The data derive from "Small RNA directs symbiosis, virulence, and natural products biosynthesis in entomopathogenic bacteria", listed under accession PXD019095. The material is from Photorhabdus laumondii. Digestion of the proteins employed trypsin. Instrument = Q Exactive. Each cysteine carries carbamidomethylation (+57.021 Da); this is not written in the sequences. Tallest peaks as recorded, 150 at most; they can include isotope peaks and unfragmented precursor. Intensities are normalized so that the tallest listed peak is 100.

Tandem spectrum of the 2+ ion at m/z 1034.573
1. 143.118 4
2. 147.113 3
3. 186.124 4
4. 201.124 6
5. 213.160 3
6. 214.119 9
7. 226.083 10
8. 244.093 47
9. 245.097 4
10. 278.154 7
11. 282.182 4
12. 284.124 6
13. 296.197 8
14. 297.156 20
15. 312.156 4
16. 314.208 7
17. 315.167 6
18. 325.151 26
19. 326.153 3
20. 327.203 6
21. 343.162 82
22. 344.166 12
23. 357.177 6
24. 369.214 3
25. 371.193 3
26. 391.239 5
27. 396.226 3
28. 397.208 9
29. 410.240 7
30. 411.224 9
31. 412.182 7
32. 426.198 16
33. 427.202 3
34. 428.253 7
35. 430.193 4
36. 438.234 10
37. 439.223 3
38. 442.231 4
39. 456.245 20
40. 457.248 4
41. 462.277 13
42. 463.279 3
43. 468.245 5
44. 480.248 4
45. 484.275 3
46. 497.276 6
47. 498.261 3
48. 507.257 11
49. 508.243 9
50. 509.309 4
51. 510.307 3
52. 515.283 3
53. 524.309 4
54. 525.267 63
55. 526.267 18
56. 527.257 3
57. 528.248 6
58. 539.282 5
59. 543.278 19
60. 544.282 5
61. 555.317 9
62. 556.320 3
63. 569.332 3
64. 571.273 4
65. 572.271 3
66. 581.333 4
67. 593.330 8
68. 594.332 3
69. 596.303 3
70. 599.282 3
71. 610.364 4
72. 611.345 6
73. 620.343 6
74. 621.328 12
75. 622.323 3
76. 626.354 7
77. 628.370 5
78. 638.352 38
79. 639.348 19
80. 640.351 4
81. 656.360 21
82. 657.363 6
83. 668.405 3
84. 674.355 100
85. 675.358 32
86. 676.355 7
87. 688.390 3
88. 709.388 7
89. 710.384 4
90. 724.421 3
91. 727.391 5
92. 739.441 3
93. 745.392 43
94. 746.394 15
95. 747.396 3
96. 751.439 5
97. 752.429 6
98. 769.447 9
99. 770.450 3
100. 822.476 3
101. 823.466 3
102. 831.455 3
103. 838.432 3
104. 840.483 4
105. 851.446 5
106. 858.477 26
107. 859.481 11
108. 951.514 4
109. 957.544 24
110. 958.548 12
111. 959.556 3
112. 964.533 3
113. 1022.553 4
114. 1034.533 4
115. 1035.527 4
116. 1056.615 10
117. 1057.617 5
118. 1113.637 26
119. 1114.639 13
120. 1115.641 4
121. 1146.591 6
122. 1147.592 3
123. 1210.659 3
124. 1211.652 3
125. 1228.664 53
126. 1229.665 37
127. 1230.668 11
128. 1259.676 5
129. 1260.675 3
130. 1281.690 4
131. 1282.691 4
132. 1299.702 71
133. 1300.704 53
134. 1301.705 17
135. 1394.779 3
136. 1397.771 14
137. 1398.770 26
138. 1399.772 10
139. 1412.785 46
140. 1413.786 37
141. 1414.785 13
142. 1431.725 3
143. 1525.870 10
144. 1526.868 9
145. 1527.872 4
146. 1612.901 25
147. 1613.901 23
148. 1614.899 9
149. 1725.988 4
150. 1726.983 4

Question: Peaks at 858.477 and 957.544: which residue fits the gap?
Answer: The gap amounts to 99.067; the matching residue is valine (V) at residue mass 99.068.

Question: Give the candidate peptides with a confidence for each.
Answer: ENVISIIAN(+0.98)GVVLAPDALMK
Probability: 0.99
Lower-ranked matches: none

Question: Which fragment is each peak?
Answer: 147.113 = y1, 278.154 = y2, 391.239 = y3, 462.277 = y4, 674.355 = y6, 745.392 = y7, 858.477 = y8, 957.544 = y9, 1056.615 = y10, 1113.637 = y11, 1228.664 = y12, 1299.702 = y13, 1412.785 = y14, 1525.870 = y15, 1612.901 = y16, 1725.988 = y17, 244.093 = b2, 343.162 = b3, 456.245 = b4, 543.278 = b5, 656.360 = b6, 769.447 = b7, 840.483 = b8, 1210.659 = b12, 1394.779 = b14, 1281.690 = y13-H2O, 226.083 = b2-H2O, 325.151 = b3-H2O, 438.234 = b4-H2O, 439.223 = b4-NH3, 525.267 = b5-H2O, 638.352 = b6-H2O, 751.439 = b7-H2O, 822.476 = b8-H2O, 315.167 = a3, 428.253 = a4, 515.283 = a5, 628.370 = a6, 186.124 = int(NV-CO), 201.124 = int(IS), 213.160 = int(VI), 214.119 = int(NV), 282.182 = int(LAP), 284.124 = int(APD), 296.197 = int(ISI-H2O), 314.208 = int(ISI), 327.203 = int(NVI), 357.177 = int(IAN(+0.98)G), 371.193 = int(N(+0.98)GVV), 397.208 = int(LAPD), 528.248 = int(PDALM), 245.097 = b2 iso1, 326.153 = b3-H2O iso1, 344.166 = b3 iso1, 457.248 = b4 iso1, 463.279 = y4 iso1, 526.267 = b5-H2O iso1, 544.282 = b5 iso1, 639.348 = b6-H2O iso1, 640.351 = b6-H2O iso2, 657.363 = b6 iso1, 675.358 = y6 iso1, 676.355 = y6 iso2, 746.394 = y7 iso1, 747.396 = y7 iso2, 770.450 = b7 iso1, 823.466 = b8-H2O iso1, 859.481 = y8 iso1, 958.548 = y9 iso1, 959.556 = y9 iso2, 1057.617 = y10 iso1, 1114.639 = y11 iso1, 1115.641 = y11 iso2, 1211.652 = b12 iso1, 1229.665 = y12 iso1, 1230.668 = y12 iso2, 1282.691 = y13-H2O iso1, 1300.704 = y13 iso1, 1301.705 = y13 iso2, 1413.786 = y14 iso1, 1414.785 = y14 iso2, 1526.868 = y15 iso1, 1527.872 = y15 iso2, 1613.901 = y16 iso1, 1614.899 = y16 iso2, 1726.983 = y17 iso1

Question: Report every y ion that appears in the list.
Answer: y1, y2, y3, y4, y6, y7, y8, y9, y10, y11, y12, y13, y14, y15, y16 and y17.

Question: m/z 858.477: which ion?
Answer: Ion y8 is the peak at m/z 858.477: the last 8 residues (LAPDALMK), charge 1+.

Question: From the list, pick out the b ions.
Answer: b2, b3, b4, b5, b6, b7, b8, b12 and b14.